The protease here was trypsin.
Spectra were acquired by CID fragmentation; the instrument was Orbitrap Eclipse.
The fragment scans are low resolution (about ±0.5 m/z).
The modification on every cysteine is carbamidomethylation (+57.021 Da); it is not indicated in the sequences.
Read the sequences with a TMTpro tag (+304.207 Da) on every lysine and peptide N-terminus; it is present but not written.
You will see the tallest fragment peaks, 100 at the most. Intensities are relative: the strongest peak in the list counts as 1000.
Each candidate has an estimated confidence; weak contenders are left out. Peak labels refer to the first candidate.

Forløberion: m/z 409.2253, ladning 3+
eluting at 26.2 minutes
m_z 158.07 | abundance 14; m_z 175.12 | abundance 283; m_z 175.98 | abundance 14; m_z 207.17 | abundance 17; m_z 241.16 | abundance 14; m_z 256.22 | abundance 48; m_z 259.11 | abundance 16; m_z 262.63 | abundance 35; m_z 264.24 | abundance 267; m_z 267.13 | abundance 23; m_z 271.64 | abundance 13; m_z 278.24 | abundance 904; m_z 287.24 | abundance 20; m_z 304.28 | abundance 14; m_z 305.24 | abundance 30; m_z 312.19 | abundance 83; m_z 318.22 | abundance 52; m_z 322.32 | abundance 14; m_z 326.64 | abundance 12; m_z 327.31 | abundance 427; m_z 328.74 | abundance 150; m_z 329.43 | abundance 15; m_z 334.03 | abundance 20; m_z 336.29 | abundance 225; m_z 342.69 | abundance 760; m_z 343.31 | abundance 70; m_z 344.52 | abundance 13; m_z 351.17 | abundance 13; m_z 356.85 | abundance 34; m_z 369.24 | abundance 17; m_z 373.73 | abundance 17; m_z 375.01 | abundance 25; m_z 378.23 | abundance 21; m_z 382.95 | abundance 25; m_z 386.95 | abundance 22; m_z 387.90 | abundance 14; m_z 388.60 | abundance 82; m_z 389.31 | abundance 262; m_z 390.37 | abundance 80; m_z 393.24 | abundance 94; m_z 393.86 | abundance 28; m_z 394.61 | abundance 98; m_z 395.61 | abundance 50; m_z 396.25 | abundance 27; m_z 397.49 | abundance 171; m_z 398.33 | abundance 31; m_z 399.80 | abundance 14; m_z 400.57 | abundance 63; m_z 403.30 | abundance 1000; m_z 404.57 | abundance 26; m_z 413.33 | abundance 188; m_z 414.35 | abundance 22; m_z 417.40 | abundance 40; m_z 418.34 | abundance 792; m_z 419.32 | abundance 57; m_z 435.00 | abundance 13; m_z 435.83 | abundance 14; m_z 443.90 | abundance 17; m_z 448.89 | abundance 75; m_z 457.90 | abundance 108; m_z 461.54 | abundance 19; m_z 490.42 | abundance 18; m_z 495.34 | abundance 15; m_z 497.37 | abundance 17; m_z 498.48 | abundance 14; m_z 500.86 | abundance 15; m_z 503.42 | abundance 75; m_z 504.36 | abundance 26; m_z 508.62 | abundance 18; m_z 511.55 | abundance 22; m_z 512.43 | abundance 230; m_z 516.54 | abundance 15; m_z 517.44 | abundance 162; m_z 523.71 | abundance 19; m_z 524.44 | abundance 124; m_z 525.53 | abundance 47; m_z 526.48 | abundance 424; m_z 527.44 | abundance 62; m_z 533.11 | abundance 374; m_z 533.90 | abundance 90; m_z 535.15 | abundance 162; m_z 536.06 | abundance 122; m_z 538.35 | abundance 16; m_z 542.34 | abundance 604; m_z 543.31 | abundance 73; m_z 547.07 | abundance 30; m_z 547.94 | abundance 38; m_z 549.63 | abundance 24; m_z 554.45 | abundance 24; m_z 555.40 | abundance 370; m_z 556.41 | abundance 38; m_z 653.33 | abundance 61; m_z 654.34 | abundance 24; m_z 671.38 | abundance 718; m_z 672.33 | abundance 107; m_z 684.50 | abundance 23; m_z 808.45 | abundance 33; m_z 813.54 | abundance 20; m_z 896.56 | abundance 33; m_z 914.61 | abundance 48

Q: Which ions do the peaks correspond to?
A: y1+ +R = 175.12; y2+ +H = 312.19; y3+ +T = 413.33; y4+ +E = 542.34; y5+ +E = 671.38; y5++ = 336.29; y6+ +H = 808.45; b1+ +L = 418.34; b2+ +H = 555.40; b2++ = 278.24; b3+ +E = 684.50; b3++ = 342.69; b5+ +ET = 914.61; b5++ = 457.90; b6++ +H = 526.48; y5-H2O+ = 653.33; y5-H2O++ = 327.31; b5-H2O+ = 896.56; b6-H2O++ = 517.44; p-H2O+++ = 403.30; y3+ isotope = 414.35; b1+ isotope = 419.32; y4+ isotope = 543.31; b2+ isotope = 556.41; y5+ isotope = 672.33

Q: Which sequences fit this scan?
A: {"LHEETHR": 0.99}